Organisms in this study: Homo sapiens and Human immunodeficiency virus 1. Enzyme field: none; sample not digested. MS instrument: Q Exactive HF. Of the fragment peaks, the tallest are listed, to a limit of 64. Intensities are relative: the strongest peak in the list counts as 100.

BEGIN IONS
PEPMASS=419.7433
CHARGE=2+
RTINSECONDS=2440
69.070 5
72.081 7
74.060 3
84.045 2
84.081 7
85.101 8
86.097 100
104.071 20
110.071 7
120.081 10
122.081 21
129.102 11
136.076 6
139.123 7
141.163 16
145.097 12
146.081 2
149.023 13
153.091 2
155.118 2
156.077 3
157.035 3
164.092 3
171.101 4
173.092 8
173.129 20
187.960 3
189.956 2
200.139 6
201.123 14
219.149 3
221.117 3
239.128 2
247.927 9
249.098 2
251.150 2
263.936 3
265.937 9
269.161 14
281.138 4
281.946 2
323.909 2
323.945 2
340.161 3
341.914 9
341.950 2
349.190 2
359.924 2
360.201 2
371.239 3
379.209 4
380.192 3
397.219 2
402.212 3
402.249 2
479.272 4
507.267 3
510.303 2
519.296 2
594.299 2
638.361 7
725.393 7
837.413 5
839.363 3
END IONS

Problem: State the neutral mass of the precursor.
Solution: 837.472 Da; that is (m/z − 1.00728) times 2.

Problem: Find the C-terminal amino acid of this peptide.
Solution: It is leucine or isoleucine (L/I).

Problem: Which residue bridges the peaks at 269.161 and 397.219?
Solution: The separation is 128.058, consistent with glutamine (Q) at residue mass 128.059.

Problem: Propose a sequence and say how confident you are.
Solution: ISGAIQHL
Match probability: 0.90
Other contenders: ISIQQLH (0.05)

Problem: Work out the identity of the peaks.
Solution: 269.161 [y(2)+] | 397.219 [y(3)+] | 510.303 [y(4)+] | 638.361 [y(6)+] | 725.393 [y(7)+] | 201.123 [b(2)+] | 251.150 [y(2)-H2O+] | 379.209 [y(3)-H2O+] | 380.192 [y(3)-NH3+] | 173.129 [a(2)+] | 84.045 [immonium Q-NH3] | 86.097 [immonium L/I] | 110.071 [immonium H]

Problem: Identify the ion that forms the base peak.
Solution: m/z 86.097 = immonium L/I; the immonium ion of leucine or isoleucine.

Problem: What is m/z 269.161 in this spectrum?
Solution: m/z 269.161 is identified as y(2)+, representing the last 2 residues (HL), charge 1+.

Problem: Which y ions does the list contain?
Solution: y2, y3, y4, y6 and y7.